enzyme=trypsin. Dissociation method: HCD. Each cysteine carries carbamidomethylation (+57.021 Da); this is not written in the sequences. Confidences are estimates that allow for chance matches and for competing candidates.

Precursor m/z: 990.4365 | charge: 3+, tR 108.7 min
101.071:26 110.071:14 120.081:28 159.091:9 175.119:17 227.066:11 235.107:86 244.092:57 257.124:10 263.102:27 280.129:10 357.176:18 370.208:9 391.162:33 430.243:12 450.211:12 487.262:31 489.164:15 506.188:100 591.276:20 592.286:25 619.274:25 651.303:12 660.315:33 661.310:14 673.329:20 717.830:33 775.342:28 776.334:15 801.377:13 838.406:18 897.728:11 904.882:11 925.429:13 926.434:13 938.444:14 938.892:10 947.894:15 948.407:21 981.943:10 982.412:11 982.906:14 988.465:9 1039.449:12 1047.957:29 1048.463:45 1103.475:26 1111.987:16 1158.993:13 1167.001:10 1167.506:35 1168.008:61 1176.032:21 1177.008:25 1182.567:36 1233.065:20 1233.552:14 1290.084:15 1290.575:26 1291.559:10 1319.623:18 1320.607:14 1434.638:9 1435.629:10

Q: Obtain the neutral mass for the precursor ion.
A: 2968.288 Da, from (m/z − 1.00728) × 3.

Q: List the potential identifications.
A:
1) DFQDIQQLSSEEN[Deamidated]DHPFHQGEGPGTR [0.99]

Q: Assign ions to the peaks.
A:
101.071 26 imm Q
110.071 14 imm H
120.081 28 imm F
159.091 9 ?
175.119 17 y1
227.066 11 ?
235.107 86 a2
244.092 57 internal QD
257.124 10 internal QQ
263.102 27 b2
280.129 10 ?
357.176 18 internal QDI
370.208 9 internal IQQ
391.162 33 b3
430.243 12 y4
450.211 12 ?
487.262 31 y5
489.164 15 b4-NH3
506.188 100 b4
591.276 20 a5
592.286 25 ?
619.274 25 b5
651.303 12 y12-H2O^2
660.315 33 y12^2
661.310 14 ?
673.329 20 y7
717.830 33 y13^2
775.342 28 y14^2
776.334 15 ?
801.377 13 y8
838.406 18 ?
897.728 11 ?
904.882 11 ?
925.429 13 ?
926.434 13 ?
938.444 14 y9
938.892 10 y17-H2O^2
947.894 15 y17^2
948.407 21 ?
981.943 10 ?
982.412 11 y18-H2O^2
982.906 14 y18-NH3^2
988.465 9 b8
1039.449 12 y19-NH3^2
1047.957 29 y19^2
1048.463 45 y19^2 M+1
1103.475 26 y20-NH3^2
1111.987 16 y20^2
1158.993 13 ?
1167.001 10 y21-H2O^2
1167.506 35 y21-NH3^2
1168.008 61 y21-NH3^2 M+1
1176.032 21 y21^2
1177.008 25 ?
1182.567 36 y11
1233.065 20 ?
1233.552 14 ?
1290.084 15 y23^2
1290.575 26 y23^2 M+1
1291.559 10 ?
1319.623 18 y12
1320.607 14 ?
1434.638 9 y13
1435.629 10 y13 M+1

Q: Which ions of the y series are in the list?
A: y1, y4, y5, y7, y8, y9, y11, y12, y13, y14, y17, y19, y20, y21 and y23.

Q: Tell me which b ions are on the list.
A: b2, b3, b4, b5 and b8.

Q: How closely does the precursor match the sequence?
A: The error is +0.6 ppm relative to the theoretical m/z of 990.4359.